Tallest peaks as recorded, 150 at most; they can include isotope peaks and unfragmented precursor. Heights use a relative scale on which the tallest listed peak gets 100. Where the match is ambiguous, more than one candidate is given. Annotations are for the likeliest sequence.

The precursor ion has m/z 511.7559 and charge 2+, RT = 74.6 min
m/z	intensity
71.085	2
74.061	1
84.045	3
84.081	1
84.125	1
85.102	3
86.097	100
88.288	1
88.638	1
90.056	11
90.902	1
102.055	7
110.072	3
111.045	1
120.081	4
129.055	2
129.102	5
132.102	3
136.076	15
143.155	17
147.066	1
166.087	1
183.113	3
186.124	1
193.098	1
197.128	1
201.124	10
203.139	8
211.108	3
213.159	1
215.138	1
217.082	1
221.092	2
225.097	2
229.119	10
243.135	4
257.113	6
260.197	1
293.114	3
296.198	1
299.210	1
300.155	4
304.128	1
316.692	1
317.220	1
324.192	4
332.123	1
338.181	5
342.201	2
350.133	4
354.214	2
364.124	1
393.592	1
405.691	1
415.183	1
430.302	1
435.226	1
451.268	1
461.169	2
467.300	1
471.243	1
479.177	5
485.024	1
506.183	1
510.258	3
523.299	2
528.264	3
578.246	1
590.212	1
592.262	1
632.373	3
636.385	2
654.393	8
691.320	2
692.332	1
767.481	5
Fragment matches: 84.045 = immonium E-H2O; 86.097 = immonium L/I; 90.056 = y1; 102.055 = a1; 136.076 = immonium Y; 193.098 = int. GY-CO; 201.124 = a2; 203.139 = y2; 211.108 = b2-H2O; 213.159 = int. VI; 215.138 = int. IE-CO; 221.092 = int. GY; 229.119 = b2; 243.135 = int. IE; 293.114 = int. YE; 300.155 = int. IEG; 324.192 = b3-H2O; 332.123 = int. EGY-H2O; 342.201 = b3; 350.133 = int. EGY; 471.243 = b4; 479.177 = int. EGYE; 528.264 = b5; 691.320 = b6
Putative peptide: EVIEGYEIA (very likely)
Theoretical neutral mass: 1021.4968 Da
Share of listed intensity explained: 64%
Cleavages seen: 7 of 8
Taxon: Homo sapiens
Stretches of unproven order: E1-V2

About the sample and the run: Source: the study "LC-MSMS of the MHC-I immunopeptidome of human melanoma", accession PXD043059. The analysed material came from Homo sapiens. The sample: extract: MHC class I immunoprecipitated peptides. These are peptides measured without any protease digest. Run on orbitrap.